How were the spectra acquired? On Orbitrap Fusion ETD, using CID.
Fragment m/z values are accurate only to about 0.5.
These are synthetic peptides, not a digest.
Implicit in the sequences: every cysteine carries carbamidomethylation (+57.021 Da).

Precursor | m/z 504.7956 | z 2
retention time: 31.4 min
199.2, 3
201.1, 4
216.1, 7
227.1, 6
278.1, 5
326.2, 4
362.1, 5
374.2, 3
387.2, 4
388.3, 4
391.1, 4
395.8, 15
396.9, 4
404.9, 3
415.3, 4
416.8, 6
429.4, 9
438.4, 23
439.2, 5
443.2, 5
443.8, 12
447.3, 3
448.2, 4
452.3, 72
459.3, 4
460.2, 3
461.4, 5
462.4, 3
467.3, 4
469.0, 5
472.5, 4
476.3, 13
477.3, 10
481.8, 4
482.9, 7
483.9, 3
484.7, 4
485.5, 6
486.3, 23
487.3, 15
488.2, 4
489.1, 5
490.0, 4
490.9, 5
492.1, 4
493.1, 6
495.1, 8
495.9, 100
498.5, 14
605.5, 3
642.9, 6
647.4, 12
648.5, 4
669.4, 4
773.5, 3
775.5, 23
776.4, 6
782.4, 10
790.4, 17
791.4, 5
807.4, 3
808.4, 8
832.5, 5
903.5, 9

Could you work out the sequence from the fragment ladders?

Precursor m/z 504.7956, charge 2+, neutral mass 1007.577 Da.

Series: y; read from: C-terminus; start: water plus a proton (19.018):
y? 362.1: +343.1 = a gap (residues unknown)
y? 669.4: +307.3 = perhaps C(+57.02) + F, or C(+57.02) + M(+15.99) (order unknown)
y? 782.4: +113.0 = L/I
The last y ion falls 226.2 short of MH+, which corresponds to perhaps E + P, or L/I + L/I (order unknown)

b ions read from the N-terminal end; the starting point is a proton (1.007):
b2 227.1: +226.1 = perhaps E + P, or L/I + L/I (order unknown)
b4 477.3: +250.2 = perhaps H + L/I, or S + Y (order unknown)
b6 647.4: +170.1 = perhaps A + V, or G + L/I (order unknown)
b7 775.5: +128.1 = K/Q
b8 832.5: +57.0 = G
b9 903.5: +71.0 = A
From the end of the b ladder to the whole peptide (MH+, less water): 87.1 = S

Across the two ladders, b 477.3 to the complement of y 669.4: 137.1 = H

That gives <226.1>LH<170.1>(K/Q)GAS; these steps do not settle the rest. L = Leu or Ile.

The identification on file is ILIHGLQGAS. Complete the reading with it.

226.1: IL, 226.168 by calculation
170.1: GL, 170.106 by calculation
The peptide's calculated mass is 1007.576 Da.

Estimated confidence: 99%
Peak identities: 199.2 [a2]; 216.1 [y3-H2O]; 227.1 [b2]; 362.1 [y4]; 452.3 [b9(2+)]; 459.3 [b4-H2O]; 477.3 [b4]; 495.9 [parent-H2O(2+)]; 647.4 [b6]; 648.5 [b6 M+1]; 669.4 [y7]; 775.5 [b7]; 776.4 [b7 M+1]; 782.4 [y8]; 832.5 [b8]; 903.5 [b9]